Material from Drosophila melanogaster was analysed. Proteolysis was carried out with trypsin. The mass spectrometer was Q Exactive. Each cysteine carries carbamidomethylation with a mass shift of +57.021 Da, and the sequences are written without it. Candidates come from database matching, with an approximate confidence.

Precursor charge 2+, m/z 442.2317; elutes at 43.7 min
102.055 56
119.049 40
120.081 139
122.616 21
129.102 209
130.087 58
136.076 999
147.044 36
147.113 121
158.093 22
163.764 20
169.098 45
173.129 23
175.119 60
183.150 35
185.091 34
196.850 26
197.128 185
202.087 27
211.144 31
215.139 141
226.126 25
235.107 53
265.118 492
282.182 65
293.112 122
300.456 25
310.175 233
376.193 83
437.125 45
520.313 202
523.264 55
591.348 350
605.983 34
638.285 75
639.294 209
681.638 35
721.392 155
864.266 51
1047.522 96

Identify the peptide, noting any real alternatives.
YEAPLYK
Assignment confidence: 85%
Not ruled out: none in contention

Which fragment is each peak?
147.113 = y1, 310.175 = y2, 520.313 = y4, 591.348 = y5, 293.112 = b2, 129.102 = y1-H2O, 130.087 = y1-NH3, 265.118 = a2, 169.098 = AP internal, 183.150 = PL-CO internal, 211.144 = PL internal, 282.182 = APL internal, 102.055 = imm. E, 136.076 = imm. Y

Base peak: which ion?
At m/z 136.076: imm. Y, corresponding to the immonium ion of tyrosine.